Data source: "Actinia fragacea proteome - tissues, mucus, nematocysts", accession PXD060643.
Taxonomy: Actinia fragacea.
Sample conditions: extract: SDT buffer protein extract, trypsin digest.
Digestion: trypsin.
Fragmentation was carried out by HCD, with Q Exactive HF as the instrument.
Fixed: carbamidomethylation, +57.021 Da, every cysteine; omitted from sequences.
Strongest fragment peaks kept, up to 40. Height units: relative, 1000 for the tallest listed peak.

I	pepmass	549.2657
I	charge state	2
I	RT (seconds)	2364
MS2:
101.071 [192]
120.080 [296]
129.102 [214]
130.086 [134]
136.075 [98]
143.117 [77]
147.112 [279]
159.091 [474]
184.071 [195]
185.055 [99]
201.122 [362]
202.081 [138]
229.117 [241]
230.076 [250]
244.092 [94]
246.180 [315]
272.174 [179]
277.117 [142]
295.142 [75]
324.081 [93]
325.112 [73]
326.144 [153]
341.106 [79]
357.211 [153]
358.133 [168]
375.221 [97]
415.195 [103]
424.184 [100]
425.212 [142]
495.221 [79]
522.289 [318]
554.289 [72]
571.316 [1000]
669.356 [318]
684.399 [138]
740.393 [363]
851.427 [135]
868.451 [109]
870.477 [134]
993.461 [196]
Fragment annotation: y1 +K 147.112 | y2 +V 246.180 | y3 +E 375.221 | y4 +F 522.289 | y5 +F 669.356 | y6 +A 740.393 | y7 +Q 868.451 | b2 +ND 230.076 | b3 +Q 358.133 | y1-H2O 129.102 | y1-NH3 130.086 | y3-H2O 357.211 | y7-NH3 851.427 | b3-NH3 341.106 | a2 202.081 | int EV-CO 201.122 | int EV 229.117 | int DQ 244.092 | int FE 277.117 | int FF 295.142 | int FFE 424.184 | int AFFE 495.221 | imm Q 101.071 | imm F 120.080
Peptide candidates:
1. NDQAFFEVK 0.99
Elemental formula: C50H72N12O16
Monoisotopic mass: 1096.5189 Da
Precursor mass error: -1.9 ppm
Cleavages seen: 7 of 8
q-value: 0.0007
Order taken from the database: N1-D2